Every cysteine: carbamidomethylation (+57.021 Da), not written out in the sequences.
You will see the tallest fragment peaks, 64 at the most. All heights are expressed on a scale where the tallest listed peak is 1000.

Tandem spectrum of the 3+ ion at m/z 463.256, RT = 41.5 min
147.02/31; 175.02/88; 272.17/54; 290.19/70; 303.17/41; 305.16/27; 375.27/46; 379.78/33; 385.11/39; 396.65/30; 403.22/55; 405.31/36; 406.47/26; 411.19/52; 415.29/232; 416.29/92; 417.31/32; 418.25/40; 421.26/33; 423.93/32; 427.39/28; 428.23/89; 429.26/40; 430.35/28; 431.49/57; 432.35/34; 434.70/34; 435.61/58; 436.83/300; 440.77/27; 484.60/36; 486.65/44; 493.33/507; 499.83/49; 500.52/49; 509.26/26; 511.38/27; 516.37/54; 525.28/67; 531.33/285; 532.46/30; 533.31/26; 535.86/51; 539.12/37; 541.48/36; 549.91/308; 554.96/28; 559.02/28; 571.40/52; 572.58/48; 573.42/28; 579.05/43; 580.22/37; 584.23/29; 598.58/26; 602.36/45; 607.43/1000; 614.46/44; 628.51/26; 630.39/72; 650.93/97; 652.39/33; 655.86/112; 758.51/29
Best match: SSDLINKVDLQR (99%)
PTMs: none
Explained intensity: 58%
Bond coverage: 7 of 11
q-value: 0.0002
Measured neutral mass: 1386.746 Da
Stretches of unproven order: S2-D3, N6-V8, Q11-R12
Fragment annotation:
147.02/31 (none); 175.02/88 (b_2 or y_1); 272.17/54 (b_3-H2O); 290.19/70 (b_3); 303.17/41 (y_2); 305.16/27 (none); 375.27/46 (none); 379.78/33 (none); 385.11/39 (none); 396.65/30 (none); 403.22/55 (b_4); 405.31/36 (none); 406.47/26 (none); 411.19/52 (none); 415.29/232 (none); 416.29/92 (y_3); 417.31/32 (y_3 M+1); 418.25/40 (none); 421.26/33 (none); 423.93/32 (none); 427.39/28 (none); 428.23/89 (none); 429.26/40 (none); 430.35/28 (none); 431.49/57 (none); 432.35/34 (none); 434.70/34 (none); 435.61/58 (none); 436.83/300 (y_7²⁺); 440.77/27 (none); 484.60/36 (none); 486.65/44 (none); 493.33/507 (y_8²⁺); 499.83/49 (none); 500.52/49 (none); 509.26/26 (none); 511.38/27 (none); 516.37/54 (b_5); 525.28/67 (none); 531.33/285 (y_4); 532.46/30 (y_4 M+1); 533.31/26 (none); 535.86/51 (none); 539.12/37 (none); 541.48/36 (none); 549.91/308 (y_9²⁺); 554.96/28 (none); 559.02/28 (none); 571.40/52 (none); 572.58/48 (none); 573.42/28 (none); 579.05/43 (none); 580.22/37 (none); 584.23/29 (none); 598.58/26 (none); 602.36/45 (none); 607.43/1000 (y_10²⁺ or b_11²⁺); 614.46/44 (none); 628.51/26 (none); 630.39/72 (none); 650.93/97 (y_11²⁺); 652.39/33 (none); 655.86/112 (none); 758.51/29 (none)

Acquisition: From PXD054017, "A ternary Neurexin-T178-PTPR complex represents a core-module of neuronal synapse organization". The study covers Mus musculus and Rattus norvegicus. Sample details: material: brain membrane fraction; treatment: affinity purification with anti-RTN4R; method: Orbitrap Elite, CID top10. The peptides come from proteins digested with trypsin. Low-resolution MS/MS; allow 0.5 m/z on fragment masses.